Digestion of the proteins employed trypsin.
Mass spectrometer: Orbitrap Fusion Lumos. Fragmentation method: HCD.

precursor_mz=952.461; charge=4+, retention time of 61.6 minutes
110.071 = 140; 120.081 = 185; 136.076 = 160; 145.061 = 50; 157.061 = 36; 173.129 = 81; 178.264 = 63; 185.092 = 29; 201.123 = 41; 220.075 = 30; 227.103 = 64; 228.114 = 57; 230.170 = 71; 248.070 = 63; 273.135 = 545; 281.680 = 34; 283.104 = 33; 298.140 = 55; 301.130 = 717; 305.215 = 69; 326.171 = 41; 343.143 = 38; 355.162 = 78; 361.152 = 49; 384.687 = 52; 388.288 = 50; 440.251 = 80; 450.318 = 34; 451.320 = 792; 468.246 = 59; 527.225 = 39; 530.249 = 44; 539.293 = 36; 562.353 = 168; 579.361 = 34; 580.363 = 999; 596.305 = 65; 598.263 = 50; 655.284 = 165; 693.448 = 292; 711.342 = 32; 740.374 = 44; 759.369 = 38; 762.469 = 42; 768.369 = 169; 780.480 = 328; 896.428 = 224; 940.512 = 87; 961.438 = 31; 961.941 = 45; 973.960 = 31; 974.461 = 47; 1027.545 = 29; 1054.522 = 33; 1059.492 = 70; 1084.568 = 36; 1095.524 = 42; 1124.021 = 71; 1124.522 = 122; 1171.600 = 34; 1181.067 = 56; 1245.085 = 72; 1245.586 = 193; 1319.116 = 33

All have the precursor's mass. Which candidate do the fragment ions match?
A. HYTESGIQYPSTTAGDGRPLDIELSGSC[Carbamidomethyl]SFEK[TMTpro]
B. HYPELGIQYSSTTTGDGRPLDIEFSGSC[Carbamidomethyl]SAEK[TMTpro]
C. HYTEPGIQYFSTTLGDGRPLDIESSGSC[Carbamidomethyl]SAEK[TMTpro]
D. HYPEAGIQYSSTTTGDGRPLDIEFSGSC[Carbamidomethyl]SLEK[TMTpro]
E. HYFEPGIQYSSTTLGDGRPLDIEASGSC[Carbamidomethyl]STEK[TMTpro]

D; HYPEAGIQYSSTTTGDGRPLDIEFSGSC[Carbamidomethyl]SLEK[TMTpro]. Matched b and y ions: 8 for A, 4 for B, 3 for C, 21 for D and 4 for E.

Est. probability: 99%
Peak annotations: 110.071 (immonium H) | 120.081 (immonium F) | 136.076 (immonium Y) | 145.061 (int. SG) | 173.129 (int. SL-CO) | 201.123 (int. SL) | 220.075 (int. SC[Carbamidomethyl]-CO) | 227.103 (int. PE) | 248.070 (int. SC[Carbamidomethyl]) | 273.135 (a2) | 281.680 (y2-H2O(2+)) | 298.140 (int. PEA) | 301.130 (b2) | 305.215 (intact tag) | 326.171 (int. PLD) | 343.143 (int. C[Carbamidomethyl]SL-H2O) | 355.162 (int. PEAG) | 361.152 (int. C[Carbamidomethyl]SL) | 384.687 (b7(2+)) | 451.320 (y1) | 468.246 (int. PEAGI) | 527.225 (b4) | 530.249 (b9(2+)) | 562.353 (y2-H2O) | 580.363 (y2) | 596.305 (int. PEAGIQ) | 598.263 (b5) | 655.284 (b6) | 693.448 (y3) | 711.342 (b20(3+)) | 740.374 (a7) | 762.469 (y4-H2O) | 768.369 (b7) | 780.480 (y4) | 896.428 (b8) | 940.512 (y5) | 961.438 (b18(2+)) | 961.941 (b18(2+)+i) | 1027.545 (y6) | 1059.492 (b9) | 1084.568 (y7) | 1124.021 (b21(2+)) | 1124.522 (b21(2+)+i) | 1171.600 (y8) | 1245.085 (b23(2+)) | 1245.586 (b23(2+)+i)